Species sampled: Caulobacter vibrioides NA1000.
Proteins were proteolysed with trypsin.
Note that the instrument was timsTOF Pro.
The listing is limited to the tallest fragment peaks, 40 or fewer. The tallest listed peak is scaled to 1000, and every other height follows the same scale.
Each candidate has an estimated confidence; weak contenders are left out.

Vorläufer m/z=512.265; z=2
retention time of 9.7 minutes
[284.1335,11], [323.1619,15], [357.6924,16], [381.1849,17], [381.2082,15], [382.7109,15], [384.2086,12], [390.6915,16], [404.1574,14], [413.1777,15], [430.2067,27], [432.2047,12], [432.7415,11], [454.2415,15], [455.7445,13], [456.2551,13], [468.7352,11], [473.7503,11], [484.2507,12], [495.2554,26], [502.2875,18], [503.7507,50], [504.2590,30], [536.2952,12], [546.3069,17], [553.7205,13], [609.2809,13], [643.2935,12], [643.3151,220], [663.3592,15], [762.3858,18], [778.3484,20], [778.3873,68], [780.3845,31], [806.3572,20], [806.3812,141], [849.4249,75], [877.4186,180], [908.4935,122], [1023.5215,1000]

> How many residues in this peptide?
The peptide has 9 residues.

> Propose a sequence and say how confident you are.
DGRTVNYAK (prob. 0.99)

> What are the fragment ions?
y3 381.2082, y4 495.2554, y8 908.4935, b4 430.2067, b6 643.3151, b7 806.3812, b8 877.4186, b4-NH3 413.1777, a7 778.3873, a8 849.4249, p-NH3 2+ 503.7507, p 1023.5215

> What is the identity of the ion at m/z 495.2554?
The peak at m/z 495.2554 comes from y4, that is, the last 4 residues (NYAK), charge 1+.

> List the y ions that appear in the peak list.
y3, y4 and y8.